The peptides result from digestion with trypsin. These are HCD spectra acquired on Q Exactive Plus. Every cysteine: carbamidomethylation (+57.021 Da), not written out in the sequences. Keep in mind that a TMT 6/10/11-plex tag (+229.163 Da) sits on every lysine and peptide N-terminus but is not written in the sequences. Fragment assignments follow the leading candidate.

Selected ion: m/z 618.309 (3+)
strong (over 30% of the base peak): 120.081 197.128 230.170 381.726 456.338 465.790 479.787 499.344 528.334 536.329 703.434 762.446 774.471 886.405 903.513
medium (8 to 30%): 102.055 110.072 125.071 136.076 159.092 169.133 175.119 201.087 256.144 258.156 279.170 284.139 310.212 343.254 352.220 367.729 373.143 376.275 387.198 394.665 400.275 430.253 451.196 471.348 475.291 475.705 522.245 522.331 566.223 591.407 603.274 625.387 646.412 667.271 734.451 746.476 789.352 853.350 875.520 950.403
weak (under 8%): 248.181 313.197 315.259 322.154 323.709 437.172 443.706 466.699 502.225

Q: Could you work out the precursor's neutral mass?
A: The calculation (m/z − 1.00728) × 3 returns 1851.905 Da.

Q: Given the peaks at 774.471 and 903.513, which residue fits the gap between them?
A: Between the peaks lies a gap of 129.042, matching glutamate (E), for which the residue mass is 129.043.

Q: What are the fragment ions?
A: 175.12 = y1 +R; 322.15 = y2 +M(ox); 451.20 = y3 +E; 566.22 = y4 +D; 667.27 = y5 +T; 853.35 = y6 +W; 950.40 = y7 +P; 475.71 = y7^2; 343.25 = b1 +I; 400.28 = b2 +G; 499.34 = b3 +V; 646.41 = b4 +F; 703.43 = b5 +G; 774.47 = b6 +A; 903.51 = b7 +E; 258.16 = y2-CH4SO; 387.20 = y3-CH4SO; 502.23 = y4-CH4SO; 603.27 = y5-CH4SO; 789.35 = y6-CH4SO; 886.41 = y7-CH4SO; 443.71 = y7-CH4SO^2; 466.70 = y7-H2O^2; 315.26 = a1; 471.35 = a3; 746.48 = a6; 875.52 = a7; 102.06 = imm E; 120.08 = imm F; 159.09 = imm W; 230.17 = cleaved tag

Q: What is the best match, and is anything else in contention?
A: IGVFGAEPWTDEM(ox)R (0.99)

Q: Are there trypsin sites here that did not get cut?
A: None present.

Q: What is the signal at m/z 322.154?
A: The peak at m/z 322.154 belongs to y2, i.e. the last 2 residues (MR), charge 1+.

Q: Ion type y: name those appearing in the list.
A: y1, y2, y3, y4, y5, y6 and y7.

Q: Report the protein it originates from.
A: Phenylacetate-coenzyme A ligase (E8L03_02535, A0ABX6NE47), residues 206 to 219 (not unique: other genes encoding it, 1).